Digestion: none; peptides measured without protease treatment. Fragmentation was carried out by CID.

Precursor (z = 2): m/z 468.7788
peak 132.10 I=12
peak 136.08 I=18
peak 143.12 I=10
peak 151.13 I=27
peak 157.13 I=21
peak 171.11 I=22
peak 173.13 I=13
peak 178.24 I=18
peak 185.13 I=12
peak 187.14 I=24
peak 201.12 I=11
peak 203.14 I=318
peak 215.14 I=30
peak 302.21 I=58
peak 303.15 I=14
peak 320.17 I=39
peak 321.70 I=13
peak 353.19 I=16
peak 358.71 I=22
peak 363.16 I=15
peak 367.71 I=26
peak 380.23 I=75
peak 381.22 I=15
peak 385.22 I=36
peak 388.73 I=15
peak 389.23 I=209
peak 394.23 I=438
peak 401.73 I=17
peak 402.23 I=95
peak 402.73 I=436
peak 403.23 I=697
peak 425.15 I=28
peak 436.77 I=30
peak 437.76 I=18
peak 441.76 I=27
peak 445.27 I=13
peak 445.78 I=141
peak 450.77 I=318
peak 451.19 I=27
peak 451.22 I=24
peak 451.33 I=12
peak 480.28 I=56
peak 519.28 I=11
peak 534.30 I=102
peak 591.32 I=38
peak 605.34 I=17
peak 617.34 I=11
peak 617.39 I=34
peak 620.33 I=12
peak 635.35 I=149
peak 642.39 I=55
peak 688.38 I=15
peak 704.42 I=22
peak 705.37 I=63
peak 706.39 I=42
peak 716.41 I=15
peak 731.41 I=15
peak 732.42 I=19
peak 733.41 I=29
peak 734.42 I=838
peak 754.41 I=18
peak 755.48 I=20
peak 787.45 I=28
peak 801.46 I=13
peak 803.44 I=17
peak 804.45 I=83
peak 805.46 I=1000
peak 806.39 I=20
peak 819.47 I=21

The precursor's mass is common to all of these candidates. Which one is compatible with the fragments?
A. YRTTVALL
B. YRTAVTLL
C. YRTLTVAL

Result: C, YRTLTVAL. Match counts for b and y ions: 5 for A, 6 for B and 11 for C.

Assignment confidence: almost certain
Matched peaks: 132.10 y1; 136.08 Imm-Y; 143.12 internal VA-CO; 171.11 internal VA; 173.13 internal TV-CO; 185.13 y2-H2O; 187.14 internal TL-CO; 201.12 internal TV; 203.14 y2; 215.14 internal TL; 302.21 y3; 303.15 b2-NH3; 320.17 b2; 358.71 b6-H2O++; 367.71 b6++; 394.23 b7-H2O++; 403.23 b7++; 534.30 b4; 617.34 b5-H2O; 617.39 y6; 635.35 b5; 716.41 b6-H2O; 734.42 b6; 755.48 y7-H2O; 787.45 b7-H2O; 805.46 b7